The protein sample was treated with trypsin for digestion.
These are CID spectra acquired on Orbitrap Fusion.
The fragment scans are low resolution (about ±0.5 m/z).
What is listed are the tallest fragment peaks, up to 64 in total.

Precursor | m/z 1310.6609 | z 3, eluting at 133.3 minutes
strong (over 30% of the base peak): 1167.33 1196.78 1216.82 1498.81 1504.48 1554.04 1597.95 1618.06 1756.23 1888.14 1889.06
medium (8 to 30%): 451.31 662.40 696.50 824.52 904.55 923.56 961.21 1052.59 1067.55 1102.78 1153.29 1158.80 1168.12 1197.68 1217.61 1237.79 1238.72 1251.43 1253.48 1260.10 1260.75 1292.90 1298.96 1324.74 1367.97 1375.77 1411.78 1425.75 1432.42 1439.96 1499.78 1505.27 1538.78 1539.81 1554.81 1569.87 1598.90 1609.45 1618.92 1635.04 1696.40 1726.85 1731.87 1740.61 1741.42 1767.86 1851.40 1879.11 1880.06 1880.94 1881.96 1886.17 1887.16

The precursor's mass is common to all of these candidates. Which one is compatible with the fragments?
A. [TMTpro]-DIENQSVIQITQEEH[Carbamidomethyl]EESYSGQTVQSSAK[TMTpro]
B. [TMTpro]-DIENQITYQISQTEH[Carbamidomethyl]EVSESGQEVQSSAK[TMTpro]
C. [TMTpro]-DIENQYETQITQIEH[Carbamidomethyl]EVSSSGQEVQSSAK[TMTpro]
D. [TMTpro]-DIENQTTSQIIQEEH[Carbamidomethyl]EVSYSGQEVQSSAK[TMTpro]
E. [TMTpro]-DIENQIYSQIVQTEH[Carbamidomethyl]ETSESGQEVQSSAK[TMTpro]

It is C, [TMTpro]-DIENQYETQITQIEH[Carbamidomethyl]EVSSSGQEVQSSAK[TMTpro]. Matched b and y ions stand at 12 for A, 20 for B, 35 for C, 17 for D and 18 for E.

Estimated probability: 0.85
Fragment assignments: 451.31 [y(1)]; 696.50 [y(4)]; 824.52 [y(5)]; 923.56 [y(6)]; 1052.59 [y(7)]; 1237.79 [y(9)]; 1324.74 [y(10)]; 1411.78 [y(11)]; 1498.81 [y(12)]; 1597.95 [y(13)]; 1726.85 [y(14)]; 961.21 [y(15)++]; 1196.78 [y(19)++]; 1253.48 [y(20)++]; 1367.97 [y(22)++]; 1432.42 [y(23)++]; 1635.04 [y(26)++]; 1756.23 [y(28)++]; 662.40 [b(3)]; 904.55 [b(5)]; 1067.55 [b(6)]; 1425.75 [b(9)]; 1538.78 [b(10)]; 1767.86 [b(12)]; 1102.78 [b(15)++]; 1167.33 [b(16)++]; 1216.82 [b(17)++]; 1260.10 [b(18)++]; 1375.77 [b(21)++]; 1439.96 [b(22)++]; 1504.48 [b(23)++]; 1554.04 [b(24)++]; 1618.06 [b(25)++]; 1740.61 [b(28)++]; 1238.72 [y(9) iso1]; 1499.78 [y(12) iso1]; 1539.81 [b(10) iso1]; 1598.90 [y(13) iso1]